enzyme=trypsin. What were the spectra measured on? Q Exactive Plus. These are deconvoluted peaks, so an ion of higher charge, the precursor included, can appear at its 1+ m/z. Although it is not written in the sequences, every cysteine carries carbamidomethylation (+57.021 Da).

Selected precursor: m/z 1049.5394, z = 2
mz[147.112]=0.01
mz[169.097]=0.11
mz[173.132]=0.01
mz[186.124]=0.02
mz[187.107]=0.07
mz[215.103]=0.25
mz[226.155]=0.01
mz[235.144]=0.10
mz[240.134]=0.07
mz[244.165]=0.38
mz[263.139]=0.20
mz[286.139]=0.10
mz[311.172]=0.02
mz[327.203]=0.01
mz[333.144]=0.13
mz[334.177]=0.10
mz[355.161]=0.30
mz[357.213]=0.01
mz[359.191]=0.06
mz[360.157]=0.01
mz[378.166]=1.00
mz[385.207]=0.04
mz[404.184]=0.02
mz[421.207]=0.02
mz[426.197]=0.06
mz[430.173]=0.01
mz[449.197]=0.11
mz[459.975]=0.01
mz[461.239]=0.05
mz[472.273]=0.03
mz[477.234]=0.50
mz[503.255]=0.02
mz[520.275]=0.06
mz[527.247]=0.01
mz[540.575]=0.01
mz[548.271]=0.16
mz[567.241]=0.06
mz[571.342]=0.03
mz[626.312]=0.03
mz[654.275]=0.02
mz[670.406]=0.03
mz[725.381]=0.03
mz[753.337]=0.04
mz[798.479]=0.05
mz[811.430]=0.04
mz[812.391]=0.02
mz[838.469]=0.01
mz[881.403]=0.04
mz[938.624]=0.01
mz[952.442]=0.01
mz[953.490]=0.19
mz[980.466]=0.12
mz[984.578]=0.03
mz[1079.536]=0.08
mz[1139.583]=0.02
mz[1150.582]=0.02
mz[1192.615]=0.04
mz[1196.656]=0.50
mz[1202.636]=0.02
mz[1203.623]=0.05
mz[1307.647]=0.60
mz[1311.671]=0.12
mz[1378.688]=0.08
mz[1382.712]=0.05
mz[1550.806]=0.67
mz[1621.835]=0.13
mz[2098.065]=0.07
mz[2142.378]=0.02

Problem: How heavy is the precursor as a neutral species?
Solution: 2097.064 Da, obtained as 2 × (m/z − 1.00728).

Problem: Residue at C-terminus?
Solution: It is lysine (K).

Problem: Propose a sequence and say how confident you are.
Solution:
#1 DVYVAPAADPDSVQVVIDPK	0.99

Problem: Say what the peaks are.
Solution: [(378.166, "b3"), (1550.806, "y15"), (1196.656, "y11"), (477.234, "b4"), (244.165, "y2"), (355.161, "PAAD internal"), (215.103, "b2"), (263.139, "VY internal"), (548.271, "b5"), (1621.835, "y16"), (1311.671, "y12"), (169.097, "AP internal"), (235.144, "VY-28 internal"), (334.177, "YVA internal"), (240.134, "APA internal"), (2098.065, "prec"), (187.107, "a2"), (520.275, "a5"), (567.241, "PAADPD internal"), (359.191, "y3"), (1382.712, "y13"), (798.479, "y7"), (811.430, "y16^2+"), (626.312, "PDSVQV internal"), (571.342, "y5"), (984.578, "y9"), (670.406, "y6"), (472.273, "y4"), (311.172, "APAA internal"), (527.247, "PDSVQ internal"), (226.155, "y2-18"), (360.157, "b3-18"), (327.203, "VQV internal"), (147.112, "y1")]